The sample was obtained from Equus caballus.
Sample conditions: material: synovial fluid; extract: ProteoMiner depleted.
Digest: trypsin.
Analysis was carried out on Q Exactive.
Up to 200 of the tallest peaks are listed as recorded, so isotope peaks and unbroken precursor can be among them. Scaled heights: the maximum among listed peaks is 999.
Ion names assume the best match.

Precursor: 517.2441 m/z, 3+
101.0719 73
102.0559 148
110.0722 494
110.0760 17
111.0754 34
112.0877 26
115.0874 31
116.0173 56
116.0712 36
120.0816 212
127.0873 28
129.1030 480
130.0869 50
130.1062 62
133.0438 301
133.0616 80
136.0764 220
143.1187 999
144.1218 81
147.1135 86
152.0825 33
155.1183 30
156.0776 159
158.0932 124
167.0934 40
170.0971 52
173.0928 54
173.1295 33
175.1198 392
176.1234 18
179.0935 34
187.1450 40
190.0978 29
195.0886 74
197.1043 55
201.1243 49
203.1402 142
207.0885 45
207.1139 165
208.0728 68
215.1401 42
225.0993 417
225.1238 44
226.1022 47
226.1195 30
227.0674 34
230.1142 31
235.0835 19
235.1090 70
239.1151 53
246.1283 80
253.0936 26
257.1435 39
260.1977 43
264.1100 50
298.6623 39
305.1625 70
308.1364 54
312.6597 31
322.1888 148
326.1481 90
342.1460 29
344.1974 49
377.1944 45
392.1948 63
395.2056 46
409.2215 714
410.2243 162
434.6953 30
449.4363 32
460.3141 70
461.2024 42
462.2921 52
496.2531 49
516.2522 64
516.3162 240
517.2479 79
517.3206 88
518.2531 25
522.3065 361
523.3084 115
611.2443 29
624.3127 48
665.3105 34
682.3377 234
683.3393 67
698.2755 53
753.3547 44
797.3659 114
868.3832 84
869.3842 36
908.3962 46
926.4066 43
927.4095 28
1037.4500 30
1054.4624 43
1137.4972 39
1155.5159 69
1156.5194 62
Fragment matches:
- Imm-Q, 101.0719
- Imm-E, 102.0559
- Imm-H, 110.0722
- Imm-H 13C, 111.0754
- Imm-R-17, 112.0877
- Imm-F, 120.0816
- Imm-C(cam), 133.0438
- y1-17, 158.0932
- a2, 173.1295
- y1, 175.1198
- y1 13C, 176.1234
- b2, 201.1243
- int(SF-28), 207.1139
- int(TQ), 230.1142
- int(SF), 235.1090
- y2-17, 305.1625
- b5^2+, 312.6597
- y2, 322.1888
- b3-18, 377.1944
- y3-17, 392.1948
- b3, 395.2056
- y3, 409.2215
- y3 13C, 410.2243
- b7^2+, 434.6953
- b4, 496.2531
- y4, 522.3065
- y4 13C, 523.3084
- b5, 624.3127
- y5-17, 665.3105
- y5, 682.3377
- y5 13C, 683.3393
- b6, 753.3547
- y6, 797.3659
- b7, 868.3832
- b7 13C, 869.3842
- y7-18, 908.3962
- y7, 926.4066
- y7 13C, 927.4095
- y8-17, 1037.4500
- y8, 1054.4624
- y9-18, 1137.4972
- y9, 1155.5159
- y9 13C, 1156.5194
Call: ISH(+57.02)TQEDC(+57.02)LSFR
Estimated probability: 0.55
Runners-up: (+57.02)-ISHTQEDC(+57.02)LSFR, probability 0.35
Too few site-determining ions to place the modification firmly.
Source protein: Complement C3 (C3, A0A9L0RG95) | Measured neutral mass: 1548.710 Da